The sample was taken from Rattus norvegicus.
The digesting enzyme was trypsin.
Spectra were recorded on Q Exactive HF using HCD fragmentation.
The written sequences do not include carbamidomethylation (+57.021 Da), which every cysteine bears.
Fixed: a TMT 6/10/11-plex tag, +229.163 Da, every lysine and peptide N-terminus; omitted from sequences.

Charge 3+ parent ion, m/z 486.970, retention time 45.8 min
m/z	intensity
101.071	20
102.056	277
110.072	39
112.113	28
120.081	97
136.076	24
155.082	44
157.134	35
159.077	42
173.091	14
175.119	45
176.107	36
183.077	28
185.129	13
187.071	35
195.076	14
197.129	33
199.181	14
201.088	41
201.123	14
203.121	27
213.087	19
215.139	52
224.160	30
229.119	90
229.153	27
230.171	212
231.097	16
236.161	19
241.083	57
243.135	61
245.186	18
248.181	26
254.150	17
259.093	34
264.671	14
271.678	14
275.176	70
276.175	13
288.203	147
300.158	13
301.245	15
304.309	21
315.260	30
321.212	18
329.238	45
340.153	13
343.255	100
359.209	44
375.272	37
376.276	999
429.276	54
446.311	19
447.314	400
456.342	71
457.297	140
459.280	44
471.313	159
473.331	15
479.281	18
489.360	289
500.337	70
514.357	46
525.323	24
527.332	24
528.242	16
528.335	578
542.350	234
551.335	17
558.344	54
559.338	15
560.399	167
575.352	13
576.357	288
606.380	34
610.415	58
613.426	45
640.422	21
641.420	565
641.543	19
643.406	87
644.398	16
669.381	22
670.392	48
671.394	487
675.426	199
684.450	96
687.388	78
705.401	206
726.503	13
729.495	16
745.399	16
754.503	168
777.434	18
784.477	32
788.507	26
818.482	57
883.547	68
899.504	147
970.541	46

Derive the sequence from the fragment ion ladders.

The uncharged mass of the precursor at m/z 486.970 (3+) is 1457.888 Da.

In the y series, reading runs from the C-terminus and begins at water plus a proton (19.018):
y1 376.276: +357.258 = K(+229.16)
y2 489.360: +113.084 = L/I
y3 560.399: +71.039 = A
y4 675.426: +115.027 = D
y5 788.507: +113.081 = L/I
From the last y ion to the intact peptide (MH+): 670.39 = residues left unassigned

b series, read from the N-terminus, beginning at a proton (1.007):
b1 343.255: +342.248 = L/I with the terminal +229.16
b2 471.313: +128.058 = Q
b3 542.350: +71.037 = A
b4 671.394: +129.044 = E
b5 784.477: +113.083 = L/I
b6 899.504: +115.027 = D
b7 970.541: +71.037 = A
Whole peptide (MH+, less water) minus the last b ion: 470.34 = possibly K(+229.16) + L/I

The peptide assignment is LQAEIDALK, for which the calculated mass is 1457.886 Da. Caveat: nothing in these steps tells L from I.

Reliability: confident
Peaks accounted for: 376.276 = y1, 671.394 = b4, 489.360 = y2, 102.056 = Imm-E, 542.350 = b3, 230.171 = whole tag, 675.426 = y4, 560.399 = y3, 471.313 = b2, 899.504 = b6, 343.255 = b1, 970.541 = b7, 514.357 = a3, 459.280 = y6 2+, 784.477 = b5, 315.260 = a1, 788.507 = y5, 525.323 = b3-NH3, 101.071 = Imm-Q, 245.186 = y2 2+, 300.158 = IDA internal
Another precursor seems to contribute: VQALLEEAK [z=3] - 447.314 = y2, 457.297 = b2, 528.335 = b3, 576.357 = y3, 641.420 = b4, 705.401 = y4, 754.503 = b5, 818.482 = y5, 883.547 = b6